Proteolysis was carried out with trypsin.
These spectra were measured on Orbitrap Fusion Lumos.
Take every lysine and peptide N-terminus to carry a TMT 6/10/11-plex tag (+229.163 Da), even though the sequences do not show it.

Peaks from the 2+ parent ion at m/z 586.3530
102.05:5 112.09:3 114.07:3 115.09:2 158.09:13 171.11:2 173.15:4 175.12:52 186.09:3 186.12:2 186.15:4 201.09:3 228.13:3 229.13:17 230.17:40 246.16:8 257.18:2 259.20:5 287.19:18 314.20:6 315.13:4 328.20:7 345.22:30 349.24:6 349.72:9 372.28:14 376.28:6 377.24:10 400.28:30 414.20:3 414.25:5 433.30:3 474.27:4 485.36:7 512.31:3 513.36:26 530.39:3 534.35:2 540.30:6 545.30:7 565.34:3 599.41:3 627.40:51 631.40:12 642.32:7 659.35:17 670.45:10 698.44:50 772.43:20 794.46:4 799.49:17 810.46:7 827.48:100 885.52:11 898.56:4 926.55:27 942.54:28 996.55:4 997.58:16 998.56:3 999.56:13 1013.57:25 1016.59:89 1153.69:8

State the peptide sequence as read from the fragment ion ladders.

The neutral mass is 1170.691 Da for the 2+ precursor at m/z 586.3530.

y series, C-terminal residue first, counted from water plus a proton (19.018):
y1 175.12: +156.10 = R
y2 246.16: +71.04 = A
y3 345.22: +99.06 = V
y4 474.27: +129.05 = E
y5 545.30: +71.03 = A
y6 659.35: +114.05 = N
y7 772.43: +113.08 = L/I
y8 885.52: +113.09 = L/I
What remains between the final y ion and the whole peptide (MH+)? 286.18 = G with the terminal +229.16

The b ions, taken from the N-terminus, build up from a proton (1.007):
b1 287.19: +286.18 = G with the terminal +229.16
b2 400.28: +113.09 = L/I
b3 513.36: +113.08 = L/I
b4 627.40: +114.04 = N
b5 698.44: +71.04 = A
b6 827.48: +129.04 = E
b7 926.55: +99.07 = V
b8 997.58: +71.03 = A
Step from the last b ion to MH+ less water: 156.11 = R

With a calculated mass of 1170.692 Da, GLLNAEVAR is the matched peptide. The ladders do not distinguish L from I.

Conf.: 99%
Labelled peaks: 175.12 y(1) +R | 246.16 y(2) +A | 345.22 y(3) +V | 474.27 y(4) +E | 545.30 y(5) +A | 659.35 y(6) +N | 772.43 y(7) +L | 885.52 y(8) +L | 287.19 b(1) +G | 400.28 b(2) +L | 513.36 b(3) +L | 627.40 b(4) +N | 698.44 b(5) +A | 827.48 b(6) +E | 926.55 b(7) +V | 997.58 b(8) +A | 158.09 y(1)-NH3 | 229.13 y(2)-NH3 | 328.20 y(3)-NH3 | 642.32 y(6)-NH3 | 810.46 b(6)-NH3 | 259.20 a(1) | 372.28 a(2) | 485.36 a(3) | 599.41 a(4) | 670.45 a(5) | 799.49 a(6) | 898.56 a(7) | 171.11 int(VA) | 186.09 int(NA) | 201.09 int(AE) | 228.13 int(LN) | 315.13 int(NAE) | 414.20 int(NAEV) | 102.05 imm(E) | 112.09 imm(R-NH3) | 230.17 tag ion